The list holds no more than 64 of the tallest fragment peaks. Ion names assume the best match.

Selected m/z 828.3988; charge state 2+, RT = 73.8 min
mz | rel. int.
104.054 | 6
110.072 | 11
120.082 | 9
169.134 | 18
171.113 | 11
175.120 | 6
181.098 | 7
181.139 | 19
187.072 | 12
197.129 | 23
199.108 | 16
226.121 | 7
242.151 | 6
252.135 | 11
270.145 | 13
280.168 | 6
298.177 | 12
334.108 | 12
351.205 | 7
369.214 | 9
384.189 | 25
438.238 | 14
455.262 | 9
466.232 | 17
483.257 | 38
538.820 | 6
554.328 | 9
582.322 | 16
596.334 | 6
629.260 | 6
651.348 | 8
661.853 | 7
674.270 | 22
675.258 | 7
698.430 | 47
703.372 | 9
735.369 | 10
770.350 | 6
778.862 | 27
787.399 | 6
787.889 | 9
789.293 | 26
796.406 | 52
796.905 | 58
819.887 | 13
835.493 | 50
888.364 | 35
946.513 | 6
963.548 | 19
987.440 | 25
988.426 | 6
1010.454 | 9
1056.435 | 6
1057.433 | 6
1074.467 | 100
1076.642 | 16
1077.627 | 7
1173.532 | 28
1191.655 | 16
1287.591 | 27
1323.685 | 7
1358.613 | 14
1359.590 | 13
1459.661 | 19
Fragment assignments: 104.054: M immonium | 110.072: H immonium | 120.082: F immonium | 181.139: y1 | 187.072: b2 | 334.108: b3 | 538.820: y9++ | 596.334: y10++ | 629.260: b6-CH4SO | 661.853: y11++ | 698.430: y6 | 703.372: y12-CH4SO++ | 735.369: y12++ | 796.406: p-CH4SO++ | 796.905: p-CH4SO++ M+1 | 819.887: p-NH3++ | 835.493: y7 | 963.548: y8 | 1076.642: y9 | 1191.655: y10
Match: GEM(ox)MDLQHGSLFLR(+6)
Match probability: 90%
Other candidates: nothing close
Chemical formula: C64[13C]6H112N20O22S2 | Calculated monoisotopic mass: 1654.7903 Da | Share of listed intensity explained: 35% | Cleavages seen: 8 of 13 | Source protein: L-lactate dehydrogenase A chain (LDHA, P00338) | Protein positions: 60-73 | Observed mass: 1654.783 Da

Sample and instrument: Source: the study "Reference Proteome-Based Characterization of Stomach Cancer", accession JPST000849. Taxonomy: Homo sapiens. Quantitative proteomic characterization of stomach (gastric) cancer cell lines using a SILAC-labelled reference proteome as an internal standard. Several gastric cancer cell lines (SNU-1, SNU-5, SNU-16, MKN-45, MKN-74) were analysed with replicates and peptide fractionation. Gastric cancer cell lysates mixed with a heavy SILAC-labelled reference proteome, digested, peptides fractionated, and fractions analysed by LC-MS/MS on a Q Exactive. Conditions of this sample: strain: SNU-16; material: cells; health: stomach cancer; fraction: fraction 6. Peptides were produced with trypsin as the protease. Instrument: Q Exactive (fragmentation by HCD).